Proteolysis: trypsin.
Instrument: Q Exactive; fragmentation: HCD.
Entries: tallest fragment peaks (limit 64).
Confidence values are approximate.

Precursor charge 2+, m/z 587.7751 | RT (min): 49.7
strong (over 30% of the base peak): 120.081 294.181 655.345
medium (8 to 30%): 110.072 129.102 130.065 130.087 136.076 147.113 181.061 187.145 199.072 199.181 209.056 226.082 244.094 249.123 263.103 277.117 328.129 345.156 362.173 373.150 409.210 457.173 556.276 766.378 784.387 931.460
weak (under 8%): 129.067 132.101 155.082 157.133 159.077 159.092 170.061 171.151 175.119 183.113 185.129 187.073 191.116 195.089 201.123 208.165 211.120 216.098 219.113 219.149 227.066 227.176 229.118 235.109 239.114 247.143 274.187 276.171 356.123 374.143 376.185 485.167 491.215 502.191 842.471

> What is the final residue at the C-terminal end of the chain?
Residue: lysine (K).

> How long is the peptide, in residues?
Residues: 9.

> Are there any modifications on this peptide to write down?
No reportable modification.

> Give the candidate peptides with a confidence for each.
1. ENFEVFDFK - 99%

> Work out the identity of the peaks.
147.113 = y1; 294.181 = y2; 409.210 = y3; 556.276 = y4; 655.345 = y5; 784.387 = y6; 931.460 = y7; 244.094 = b2; 129.102 = y1-H2O; 130.087 = y1-NH3; 276.171 = y2-H2O; 766.378 = y6-H2O; 226.082 = b2-H2O; 227.066 = b2-NH3; 373.150 = b3-H2O; 502.191 = b4-H2O; 216.098 = a2; 201.123 = int(EV-CO); 219.149 = int(VF-CO); 229.118 = int(EV); 235.109 = int(FD-CO); 247.143 = int(VF); 249.123 = int(FE-CO); 263.103 = int(FD); 277.117 = int(FE); 362.173 = int(VFD); 376.185 = int(FEV); 491.215 = int(EVFD); 120.081 = Imm-F

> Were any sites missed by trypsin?
No.